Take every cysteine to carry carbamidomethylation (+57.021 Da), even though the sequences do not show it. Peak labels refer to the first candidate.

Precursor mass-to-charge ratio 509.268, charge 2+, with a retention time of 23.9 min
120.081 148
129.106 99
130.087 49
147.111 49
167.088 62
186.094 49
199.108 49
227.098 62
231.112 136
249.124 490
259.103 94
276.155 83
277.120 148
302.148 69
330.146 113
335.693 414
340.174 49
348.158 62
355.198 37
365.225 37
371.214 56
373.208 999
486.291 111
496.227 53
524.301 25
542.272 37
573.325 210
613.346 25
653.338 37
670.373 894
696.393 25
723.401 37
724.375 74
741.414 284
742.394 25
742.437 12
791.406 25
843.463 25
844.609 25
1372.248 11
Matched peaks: y1 147.111, y2 276.155, y3 373.208, y4 486.291, y5 573.325, y6 670.373, y6++ 335.693, y7 741.414, y7++ 371.214, b2 277.120, b3 348.158, y1-NH3 130.087, y3-H2O 355.198, y7-H2O 723.401, b3-H2O 330.146, a2 249.124, imm(F) 120.081
Potential peptides:
- EFAPSIPEK [99%]
Theoretical neutral mass: 1016.5179 Da; Matched intensity: 79%; Bonds covered: 7 of 8

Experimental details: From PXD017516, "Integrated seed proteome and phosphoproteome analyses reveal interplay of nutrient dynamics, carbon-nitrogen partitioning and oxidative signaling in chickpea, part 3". The sample was sourced from Cicer arietinum. Sample details: material: seed; extract: TiO2 phosphopeptide enrichment. Enzyme used for proteolysis: trypsin. Measured on TripleTOF 6600.